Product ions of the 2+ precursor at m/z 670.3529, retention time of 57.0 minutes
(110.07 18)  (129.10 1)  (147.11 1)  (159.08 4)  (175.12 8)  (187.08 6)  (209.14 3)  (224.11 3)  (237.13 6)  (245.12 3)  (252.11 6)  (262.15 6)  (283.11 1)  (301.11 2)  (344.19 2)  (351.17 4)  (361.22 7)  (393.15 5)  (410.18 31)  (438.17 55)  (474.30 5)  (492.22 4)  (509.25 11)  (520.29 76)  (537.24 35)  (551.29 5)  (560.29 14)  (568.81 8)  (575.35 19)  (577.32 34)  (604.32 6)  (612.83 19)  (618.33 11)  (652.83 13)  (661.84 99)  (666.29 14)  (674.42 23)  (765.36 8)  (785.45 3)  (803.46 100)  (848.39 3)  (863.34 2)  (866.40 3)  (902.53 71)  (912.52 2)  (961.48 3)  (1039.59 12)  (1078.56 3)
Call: DANHVEVTIVSR
Estimated confidence: 99%
Elemental formula: C56H94N18O20 | Calculated mass: 1338.6892 Da | Precursor mass error: +1.5 ppm | Share of listed intensity explained: 88% | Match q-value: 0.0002 | Residues whose order the peaks leave open: D1-A2
Identified fragments:
| m/z | ion |
|---|---|
| 110.07 | Imm-H |
| 159.08 | a2+ |
| 175.12 | y1+ |
| 209.14 | internal-HV-CO |
| 224.11 | internal-NH-CO |
| 237.13 | internal-HV |
| 245.12 | y2-NH3+ |
| 252.11 | internal-NH |
| 262.15 | y2+ |
| 301.11 | b3+ |
| 344.19 | y3-NH3+ |
| 361.22 | y3+ |
| 410.18 | a4+ |
| 438.17 | b4+ |
| 474.30 | y4+ |
| 509.25 | a5+ |
| 520.29 | y9++ |
| 537.24 | b5+ |
| 568.81 | y10-NH3++ |
| 575.35 | y5+ |
| 577.32 | y10++ |
| 604.32 | y11-NH3++ |
| 661.84 | prec-NH3++ |
| 666.29 | b6+ |
| 674.42 | y6+ |
| 765.36 | b7+ |
| 785.45 | y7-H2O+ |
| 803.46 | y7+ |
| 848.39 | b8-H2O+ |
| 866.40 | b8+ |
| 902.53 | y8+ |
| 961.48 | b9-H2O+ |
| 1039.59 | y9+ |
| 1078.56 | b10+ |

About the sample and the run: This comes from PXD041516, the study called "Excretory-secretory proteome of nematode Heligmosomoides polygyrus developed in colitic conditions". Sample origin: Heligmosomoides polygyrus bakeri. Experimental condition: material: excretory-secretory products; time: L4 stage (6 days post infection). The digest was prepared with trypsin. Spectrometer: LTQ Orbitrap Elite.